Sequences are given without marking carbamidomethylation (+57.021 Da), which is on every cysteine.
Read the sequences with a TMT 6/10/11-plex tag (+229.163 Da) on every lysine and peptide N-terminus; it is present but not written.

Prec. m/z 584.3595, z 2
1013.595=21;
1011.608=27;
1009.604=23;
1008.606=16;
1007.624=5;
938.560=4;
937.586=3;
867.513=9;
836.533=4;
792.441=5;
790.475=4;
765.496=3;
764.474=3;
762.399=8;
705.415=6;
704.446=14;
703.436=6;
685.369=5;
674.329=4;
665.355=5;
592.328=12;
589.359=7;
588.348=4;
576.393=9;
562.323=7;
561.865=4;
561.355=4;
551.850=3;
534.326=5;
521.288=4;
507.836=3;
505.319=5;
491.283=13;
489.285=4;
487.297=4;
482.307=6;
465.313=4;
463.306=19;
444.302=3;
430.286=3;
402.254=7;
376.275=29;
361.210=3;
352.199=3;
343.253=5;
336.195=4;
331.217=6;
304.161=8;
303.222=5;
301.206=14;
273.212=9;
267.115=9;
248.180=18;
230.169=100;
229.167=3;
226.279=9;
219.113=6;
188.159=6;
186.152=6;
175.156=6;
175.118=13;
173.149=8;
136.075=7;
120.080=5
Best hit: AYGALSK, probability 99%
Modified residues: only the fixed ones
Backbone bonds with an ion: 6 of 6
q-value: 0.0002
Species: Homo sapiens
Residues the ladder does not order: none
Identified fragments: 376.28 [y1]; 463.31 [y2]; 576.39 [y3]; 704.45 [y5]; 867.51 [y6]; 301.21 [b1]; 521.29 [b3]; 592.33 [b4]; 705.42 [b5]; 792.44 [b6]; 273.21 [a1]; 136.08 [imm Y]; 230.17 [whole tag]

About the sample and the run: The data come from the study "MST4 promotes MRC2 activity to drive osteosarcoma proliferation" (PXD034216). Species sampled: Homo sapiens. enzyme=trypsin. Instrument: Orbitrap Fusion, HCD.